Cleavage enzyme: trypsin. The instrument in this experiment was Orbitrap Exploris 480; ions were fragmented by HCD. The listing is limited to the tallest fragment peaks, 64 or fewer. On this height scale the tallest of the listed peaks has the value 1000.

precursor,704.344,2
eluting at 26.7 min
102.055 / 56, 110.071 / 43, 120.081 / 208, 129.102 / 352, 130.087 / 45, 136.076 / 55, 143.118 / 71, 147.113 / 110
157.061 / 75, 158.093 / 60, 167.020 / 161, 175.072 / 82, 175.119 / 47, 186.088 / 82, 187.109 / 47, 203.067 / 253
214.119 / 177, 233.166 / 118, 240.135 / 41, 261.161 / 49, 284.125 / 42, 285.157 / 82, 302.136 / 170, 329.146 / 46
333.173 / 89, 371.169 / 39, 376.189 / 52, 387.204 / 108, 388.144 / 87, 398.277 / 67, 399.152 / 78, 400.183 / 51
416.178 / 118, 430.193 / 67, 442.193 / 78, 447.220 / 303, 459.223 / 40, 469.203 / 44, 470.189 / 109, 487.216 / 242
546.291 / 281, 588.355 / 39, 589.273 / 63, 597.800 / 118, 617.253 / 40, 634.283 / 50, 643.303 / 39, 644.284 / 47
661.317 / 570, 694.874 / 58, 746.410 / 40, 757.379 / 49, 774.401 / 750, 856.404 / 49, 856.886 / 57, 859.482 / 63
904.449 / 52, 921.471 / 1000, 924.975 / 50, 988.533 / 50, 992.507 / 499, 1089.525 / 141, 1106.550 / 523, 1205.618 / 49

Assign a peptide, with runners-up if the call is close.
SDVNAFIDVNGEK [0.99]

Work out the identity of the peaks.
147.113 y1
447.220 y4
546.291 y5
661.317 y6
774.401 y7
921.471 y8
992.507 y9
1106.550 y10
1205.618 y11
203.067 b2
302.136 b3
416.178 b4
487.216 b5
634.283 b6
129.102 y1-H2O
130.087 y1-NH3
430.193 y4-NH3
643.303 y6-H2O
644.284 y6-NH3
757.379 y7-NH3
904.449 y8-NH3
1089.525 y10-NH3
284.125 b3-H2O
399.152 b4-NH3
469.203 b5-H2O
470.189 b5-NH3
617.253 b6-NH3
175.072 a2
459.223 a5
158.093 int NA-CO
186.088 int NA
214.119 int VN
233.166 int FI-CO
261.161 int FI
285.157 int VNA
329.146 int DVN
376.189 int FID
400.183 int DVNA
102.055 imm. E
120.081 imm. F

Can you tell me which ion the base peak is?
The signal at m/z 921.471 is annotated y8: the last 8 residues (FIDVNGEK), charge 1+.

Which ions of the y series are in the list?
y1, y4, y5, y6, y7, y8, y9, y10 and y11.

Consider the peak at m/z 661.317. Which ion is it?
The ion observed at m/z 661.317 is y6. It represents the last 6 residues (DVNGEK), charge 1+.